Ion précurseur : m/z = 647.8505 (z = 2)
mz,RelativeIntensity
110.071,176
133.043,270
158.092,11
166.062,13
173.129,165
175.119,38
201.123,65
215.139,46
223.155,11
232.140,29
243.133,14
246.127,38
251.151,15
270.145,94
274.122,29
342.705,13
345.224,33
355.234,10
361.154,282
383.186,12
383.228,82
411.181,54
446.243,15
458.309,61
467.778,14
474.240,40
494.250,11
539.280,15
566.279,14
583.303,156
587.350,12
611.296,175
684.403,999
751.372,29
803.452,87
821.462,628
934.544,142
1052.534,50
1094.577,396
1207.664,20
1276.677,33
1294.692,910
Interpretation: ISC[Carbamidomethyl]LFLKNSGR
Assignment confidence: 98%
Formula: C56H95N17O16S
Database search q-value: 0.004
Source protein: FACT complex subunit SSRP1 (NEMVEDRAFT_v1g110962, A7SAG6)
Location: 5-15
Protein's organism: Nematostella vectensis
Order not fixed by the main ion series: I1-S2, F5-S9
Peak identities:
prec: 1294.692
y(7): 821.462
y(9): 1094.577
b(3): 361.154
imm C(cam): 133.043
a(2): 173.129
y(8): 934.544
y(7)-18: 803.452
b(2): 201.123
b(4): 474.240
y(1): 175.119
y(2): 232.140
y(9)-17(2+): 539.280
a(4): 446.243
y(8)(2+): 467.778
y(1)-17: 158.092

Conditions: Biological source: Nematostella vectensis. The protease used was trypsin. Instrument used: Q Exactive. Fragments with a clear isotope pattern were recalculated as singly charged ions.